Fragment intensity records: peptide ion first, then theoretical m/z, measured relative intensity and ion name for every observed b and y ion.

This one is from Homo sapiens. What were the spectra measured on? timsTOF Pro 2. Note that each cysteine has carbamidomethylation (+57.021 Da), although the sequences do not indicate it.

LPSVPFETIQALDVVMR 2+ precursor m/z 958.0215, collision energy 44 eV
[
[397.245, 100] b4
[504.296, 100] y4
[1044.587, 98] y9
[298.176, 85] b3
[619.323, 77] y5
[1296.720, 71] b12
[405.228, 67] y3
[931.503, 42] y8
[641.366, 40] b6
[1518.798, 40] y13
[1145.635, 39] y10
[732.407, 38] y6
[803.444, 38] y7
[770.408, 35] b7
[1274.677, 35] y11
[1421.746, 20] y12
[306.159, 15] y2
[1112.599, 7] b10
]

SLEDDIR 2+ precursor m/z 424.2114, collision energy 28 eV
[
[647.299, 100] y5
[288.203, 41] y2
[518.257, 41] y4
[403.230, 37] y3
[760.384, 34] y6
]

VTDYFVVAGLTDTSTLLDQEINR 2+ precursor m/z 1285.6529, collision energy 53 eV
[
[824.419, 100] b7
[725.350, 92] b6
[626.282, 84] b5
[479.214, 79] b4
[531.289, 57] y4
[1505.744, 56] y13
[1101.590, 49] y9
[895.456, 48] b8
[774.374, 47] y6
[1404.697, 47] y12
[659.347, 44] y5
[887.458, 43] y7
[952.477, 38] b9
[402.246, 32] y3
[1675.850, 32] y15
[1166.609, 31] b11
[1065.562, 25] b10
[1188.622, 18] y10
]

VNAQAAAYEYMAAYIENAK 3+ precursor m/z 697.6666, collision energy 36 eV
[
[879.457, 100] y8
[737.383, 81] y6
[1010.498, 78] y9
[332.193, 70] y3
[1081.495, 69] b10
[918.432, 67] b9
[574.320, 66] y5
[626.326, 63] b7
[839.893, 54] y15 2+
[484.251, 48] b5
[461.235, 38] y4
[808.420, 38] y7
[789.389, 34] b8
[555.289, 14] b6
]

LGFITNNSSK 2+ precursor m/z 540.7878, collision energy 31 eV
[
[650.310, 100] y6
[532.313, 78] b5
[763.394, 75] y7
[967.484, 70] y9
[318.181, 61] b3
[910.463, 55] y8
[646.356, 37] b6
[549.263, 22] y5
]

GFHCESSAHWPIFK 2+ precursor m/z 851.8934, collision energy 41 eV
[
[631.229, 100] b5
[718.261, 78] b6
[342.156, 65] b3
[690.397, 62] y5
[294.181, 61] y2
[1199.469, 61] b10
[504.318, 57] y4
[1013.389, 43] b9
[805.293, 42] b7
[876.331, 38] b8
[1361.631, 33] y11
[1072.557, 27] y9
]

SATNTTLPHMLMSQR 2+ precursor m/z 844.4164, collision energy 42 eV
[
[634.334, 100] y5
[786.399, 97] b8
[576.262, 92] b6
[521.250, 89] y4
[1054.499, 88] b10
[390.210, 85] y3
[1213.618, 84] y10
[1112.570, 75] y9
[999.486, 67] y8
[765.375, 63] y6
[902.434, 54] y7
[475.215, 34] b5
[260.124, 9] b3
]

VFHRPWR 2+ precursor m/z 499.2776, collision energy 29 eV
[
[823.436, 100] b6
[540.304, 90] b4
[247.144, 59] b2
[458.251, 49] y3
[614.352, 49] y4
]

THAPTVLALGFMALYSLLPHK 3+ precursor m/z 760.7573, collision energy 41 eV
[
[607.320, 100] b6
[694.425, 90] y6
[791.441, 63] b8
[1041.609, 53] y9
[857.488, 49] y7
[961.547, 46] b10
[554.811, 41] b11 2+
[429.248, 37] y7 2+
[950.524, 37] b18 2+
[485.790, 37] y8 2+
[607.393, 35] y5
[745.415, 34] y13 2+
[481.277, 33] b10 2+
[655.850, 32] b13 2+
[396.224, 30] b8 2+
[986.060, 30] y18 2+
[1560.861, 30] y14
[521.308, 30] y9 2+
[720.404, 30] b7
[310.151, 29] b3
[620.331, 29] b12 2+
[586.828, 28] y10 2+
[970.572, 23] y8
[1108.615, 22] b11
[284.172, 22] y2
[1310.693, 20] b13
[904.525, 19] b9
[1376.740, 18] y12
[381.224, 17] y3
[494.309, 17] y4
[1239.655, 17] b12
[1172.650, 13] y10
]

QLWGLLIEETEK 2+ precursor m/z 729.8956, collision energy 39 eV
[
[1217.641, 100] y10
[748.372, 86] y6
[506.246, 79] y4
[861.456, 58] y7
[974.540, 39] y8
[635.288, 38] y5
[1031.562, 33] y9
[276.155, 30] y2
[428.229, 29] b3
[377.203, 27] y3
[1330.725, 21] y11
[711.419, 21] b6
[485.251, 20] b4
[1312.678, 18] b11
[598.335, 11] b5
]

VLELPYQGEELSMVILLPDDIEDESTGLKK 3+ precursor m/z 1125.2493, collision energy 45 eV
[
[342.202, 100] b3
[213.160, 99] b2
[455.286, 86] b4
[1237.633, 72] y22 2+
[723.852, 64] y13 2+
[900.483, 64] b8
[445.313, 56] y4
[1008.532, 56] y18 2+
[780.394, 54] y14 2+
[1006.505, 46] y9
[1330.173, 46] y24 2+
[715.403, 41] b6
[1460.231, 40] y26 2+
[1108.590, 39] y20 2+
[1266.143, 38] y23 2+
[1446.696, 37] y13
[1271.652, 36] b11
[762.436, 32] y7
[1559.780, 32] y14
[552.339, 25] b5
[1349.643, 24] y12
[843.461, 21] b7
[1158.568, 14] b10
[893.478, 9] y16 2+
]

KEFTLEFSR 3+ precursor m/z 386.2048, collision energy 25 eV
[
[409.219, 100] y3
[538.262, 32] y4
[506.261, 27] b4
[405.213, 23] b3
[619.345, 16] b5
[262.151, 14] y2
[651.346, 14] y5
[748.388, 12] b6
[752.394, 7] y6
]

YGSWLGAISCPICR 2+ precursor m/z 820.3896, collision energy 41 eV
[
[1033.492, 100] y9
[792.349, 92] y6
[545.286, 76] y4
[705.317, 65] y5
[494.203, 52] b4
[905.433, 51] y7
[607.287, 45] b5
[1332.655, 38] y11
[308.124, 35] b3
[664.309, 34] b6
[848.430, 32] b8
[976.470, 30] y8
[1146.576, 29] y10
[735.346, 29] b7
[448.234, 21] y3
[1095.493, 20] b10
[1305.630, 20] b12
]

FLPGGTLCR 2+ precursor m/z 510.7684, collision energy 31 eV
[
[760.377, 100] y7
[663.324, 67] y6
[573.303, 38] b6
[606.303, 34] y5
[549.281, 32] y4
[448.234, 25] y3
[261.160, 22] b2
[335.150, 19] y2
[873.461, 14] y8
]